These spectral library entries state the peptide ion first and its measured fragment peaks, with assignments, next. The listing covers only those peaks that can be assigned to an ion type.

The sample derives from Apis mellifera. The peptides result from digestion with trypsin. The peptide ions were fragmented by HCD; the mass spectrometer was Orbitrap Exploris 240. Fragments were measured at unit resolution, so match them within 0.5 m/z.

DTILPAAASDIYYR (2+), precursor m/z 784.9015
```
136.2 -- 244 "Y immonium"
175.2 -- 192 "y1"
199.2 -- 321 "b2-18"
217.2 -- 287 "b2"
312.2 -- 698 "b3-18"
330.2 -- 239 "b3"
444.3 -- 210 "y7^2"
614.4 -- 226 "y4"
816.5 -- 114 "y6"
887.5 -- 106 "y7"
958.6 -- 200 "y8"
1029.6 -- 136 "y9"
1126.7 -- 1000 "y10"
1127.7 -- 513 "y10+i"
```
Estimated confidence: near certain

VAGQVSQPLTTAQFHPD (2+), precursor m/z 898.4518
```
143.2 -- 283 "a2"
171.2 -- 791 "b2"
228.2 -- 272 "b3"
231.2 -- 533 "y2"
328.3 -- 360 "a4"
339.2 -- 243 "b4-17"
350.2 -- 237 "y3-18"
356.2 -- 1000 "b4"
357.2 -- 350 "b4+i"
368.2 -- 610 "y3"
427.3 -- 224 "a5"
455.3 -- 226 "b5"
515.3 -- 240 "y4"
1126.6 -- 644 "y10"
1127.7 -- 515 "y10+i"
1341.8 -- 243 "y12"
1342.8 -- 230 "y12+i"
```
Estimated confidence: near certain

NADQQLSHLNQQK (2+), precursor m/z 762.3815
```
129.2 -- 511 "y1-18"
147.2 -- 380 "y1"
158.2 -- 806 "a2"
169.1 -- 224 "b2-17"
186.2 -- 1000 "b2"
257.2 -- 440 "y2-18"
275.3 -- 292 "y2"
284.1 -- 220 "b3-17"
301.2 -- 320 "b3"
385.2 -- 125 "y3-18"
412.2 -- 130 "b4-17"
429.3 -- 329 "b4"
500.4 -- 221 "y4-17"
517.4 -- 668 "y4"
518.3 -- 125 "y4+i"
540.3 -- 202 "b5-17"
557.3 -- 157 "b5"
630.5 -- 465 "y5"
631.4 -- 130 "y5+i"
767.5 -- 509 "y6"
837.5 -- 140 "y7-17"
854.5 -- 770 "y7"
855.5 -- 237 "y7+i"
950.6 -- 116 "y8-17"
967.6 -- 517 "y8"
968.7 -- 159 "y8+i"
1095.7 -- 128 "y9"
1206.8 -- 149 "y10-17"
```
Estimated confidence: near certain